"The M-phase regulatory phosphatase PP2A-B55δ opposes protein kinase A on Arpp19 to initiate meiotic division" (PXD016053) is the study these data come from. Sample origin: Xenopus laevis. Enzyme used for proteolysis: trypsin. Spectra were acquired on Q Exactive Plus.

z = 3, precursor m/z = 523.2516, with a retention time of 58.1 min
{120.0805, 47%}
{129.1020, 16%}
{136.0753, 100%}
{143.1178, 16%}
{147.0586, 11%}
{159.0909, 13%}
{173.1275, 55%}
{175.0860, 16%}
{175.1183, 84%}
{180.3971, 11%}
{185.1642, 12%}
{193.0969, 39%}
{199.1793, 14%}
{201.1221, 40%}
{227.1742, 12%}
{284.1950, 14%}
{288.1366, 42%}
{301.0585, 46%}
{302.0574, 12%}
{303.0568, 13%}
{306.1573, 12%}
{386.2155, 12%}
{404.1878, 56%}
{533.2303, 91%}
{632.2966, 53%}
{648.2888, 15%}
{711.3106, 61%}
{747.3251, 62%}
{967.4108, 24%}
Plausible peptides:
1. ACLISLGYDVENDR - 0.99
Modifications: none; Monoisotopic mass: 1566.7348 Da; Error: -1.2 ppm; Share of listed intensity explained: 65%; Backbone bonds with an ion: 7 of 13; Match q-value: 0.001; Precursor neutral mass: 1566.733 Da
Interpreted peaks:
{120.0805, 47%} = n/a
{129.1020, 16%} = n/a
{136.0753, 100%} = Y immonium
{143.1178, 16%} = n/a
{147.0586, 11%} = a2
{159.0909, 13%} = n/a
{173.1275, 55%} = internal-IS-CO
{175.0860, 16%} = n/a
{175.1183, 84%} = y1
{180.3971, 11%} = n/a
{185.1642, 12%} = n/a
{193.0969, 39%} = n/a
{199.1793, 14%} = internal-LI-CO
{201.1221, 40%} = internal-IS
{227.1742, 12%} = internal-LI
{284.1950, 14%} = n/a
{288.1366, 42%} = b3
{301.0585, 46%} = n/a
{302.0574, 12%} = n/a
{303.0568, 13%} = n/a
{306.1573, 12%} = n/a
{386.2155, 12%} = n/a
{404.1878, 56%} = y3
{533.2303, 91%} = y4
{632.2966, 53%} = y5
{648.2888, 15%} = n/a
{711.3106, 61%} = n/a
{747.3251, 62%} = y6
{967.4108, 24%} = y8